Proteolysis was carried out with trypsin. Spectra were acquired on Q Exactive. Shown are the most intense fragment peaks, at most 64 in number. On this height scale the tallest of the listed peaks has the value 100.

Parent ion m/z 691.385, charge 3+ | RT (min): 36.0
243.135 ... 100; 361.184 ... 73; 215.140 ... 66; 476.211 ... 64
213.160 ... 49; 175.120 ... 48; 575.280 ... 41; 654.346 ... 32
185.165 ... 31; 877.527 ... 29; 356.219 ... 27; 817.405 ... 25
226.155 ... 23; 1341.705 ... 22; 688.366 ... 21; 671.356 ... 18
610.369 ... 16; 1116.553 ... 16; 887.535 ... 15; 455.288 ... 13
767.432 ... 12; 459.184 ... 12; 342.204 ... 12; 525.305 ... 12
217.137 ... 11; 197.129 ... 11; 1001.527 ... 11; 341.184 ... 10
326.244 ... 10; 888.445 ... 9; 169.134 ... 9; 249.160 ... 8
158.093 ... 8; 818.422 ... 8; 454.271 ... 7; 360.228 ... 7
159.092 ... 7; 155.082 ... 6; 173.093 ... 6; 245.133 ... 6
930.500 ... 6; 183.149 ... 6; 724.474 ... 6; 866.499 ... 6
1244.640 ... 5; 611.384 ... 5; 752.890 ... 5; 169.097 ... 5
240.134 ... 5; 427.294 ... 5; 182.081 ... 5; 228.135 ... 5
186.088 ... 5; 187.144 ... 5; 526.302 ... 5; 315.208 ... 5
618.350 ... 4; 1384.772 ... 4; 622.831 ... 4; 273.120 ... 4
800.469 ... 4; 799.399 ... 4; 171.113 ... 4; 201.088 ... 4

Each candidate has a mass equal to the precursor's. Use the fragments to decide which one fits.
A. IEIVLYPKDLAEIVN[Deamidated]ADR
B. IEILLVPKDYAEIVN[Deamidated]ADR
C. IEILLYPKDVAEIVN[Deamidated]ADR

Choice A, IEIVLYPKDLAEIVN[Deamidated]ADR. The b and y ion matches total 18 for A, 10 for B and 10 for C.

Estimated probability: 99%
Identified fragments:
b2	243.135
y3	361.184
a2	215.140
y4	476.211
IV internal	213.160
y1	175.120
y5	575.280
PKDLAE internal	654.346
IV-CO internal	185.165
b3	356.219
y7	817.405
PK internal	226.155
y12	1341.705
y6	688.366
y12++	671.356
y10	1116.553
b4	455.288
y4-NH3	459.184
EIV internal	342.204
PKDLA internal	525.305
y9	1001.527
PKD internal	341.184
IVL internal	326.244
y8	888.445
y1-NH3	158.093
PKDL internal	454.271
AE-CO internal	173.093
y11	1244.640
y13++	752.890
a4	427.294
b12	1384.772
y11++	622.831
y2-NH3	273.120
y7-H2O	799.399
AE internal	201.088